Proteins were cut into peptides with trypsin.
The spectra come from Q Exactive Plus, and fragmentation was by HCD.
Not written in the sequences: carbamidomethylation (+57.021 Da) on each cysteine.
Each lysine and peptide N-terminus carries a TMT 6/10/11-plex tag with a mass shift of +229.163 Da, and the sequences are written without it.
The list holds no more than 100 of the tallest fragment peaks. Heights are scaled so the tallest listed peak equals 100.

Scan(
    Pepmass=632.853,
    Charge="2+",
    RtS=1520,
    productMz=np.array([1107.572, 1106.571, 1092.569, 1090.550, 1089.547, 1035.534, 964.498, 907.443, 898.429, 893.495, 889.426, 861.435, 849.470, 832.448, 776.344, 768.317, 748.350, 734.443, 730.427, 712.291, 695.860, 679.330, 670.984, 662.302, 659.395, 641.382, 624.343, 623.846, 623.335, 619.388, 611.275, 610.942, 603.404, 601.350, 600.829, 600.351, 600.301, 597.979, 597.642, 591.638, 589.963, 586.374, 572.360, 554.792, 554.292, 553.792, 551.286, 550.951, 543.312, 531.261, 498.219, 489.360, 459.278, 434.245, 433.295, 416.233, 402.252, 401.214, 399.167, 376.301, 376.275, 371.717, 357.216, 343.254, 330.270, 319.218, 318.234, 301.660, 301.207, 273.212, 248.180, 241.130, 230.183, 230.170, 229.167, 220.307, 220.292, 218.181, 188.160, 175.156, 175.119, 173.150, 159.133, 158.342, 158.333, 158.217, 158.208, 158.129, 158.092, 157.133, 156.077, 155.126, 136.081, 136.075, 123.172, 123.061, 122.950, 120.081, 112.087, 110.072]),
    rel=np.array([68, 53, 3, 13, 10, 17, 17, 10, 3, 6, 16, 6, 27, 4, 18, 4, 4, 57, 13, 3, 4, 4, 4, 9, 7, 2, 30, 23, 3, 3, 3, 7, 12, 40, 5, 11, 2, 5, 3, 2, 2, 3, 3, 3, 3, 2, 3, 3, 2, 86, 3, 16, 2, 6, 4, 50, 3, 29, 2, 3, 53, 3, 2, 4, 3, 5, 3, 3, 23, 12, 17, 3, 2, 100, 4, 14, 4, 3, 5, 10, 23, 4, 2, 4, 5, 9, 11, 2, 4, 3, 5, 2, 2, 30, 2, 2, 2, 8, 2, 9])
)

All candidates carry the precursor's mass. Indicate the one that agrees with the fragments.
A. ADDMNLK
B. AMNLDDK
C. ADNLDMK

Candidate A: ADDMNLK.

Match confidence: 99%
Assigned peaks: y1+ at 376.275; y2+ at 489.360; y3+ at 603.404; y4+ at 734.443; y5+ at 849.470; y6+ at 964.498; b1+ at 301.207; b2+ at 416.233; b3+ at 531.261; b4+ at 662.302; b5+ at 776.344; b6+ at 889.426; y3-NH3+ at 586.374; y5-NH3+ at 832.448; a1+ at 273.212; a5+ at 748.350; a6+ at 861.435; parent-H2O++ at 623.846; parent-NH3++ at 624.343; whole tag at 230.170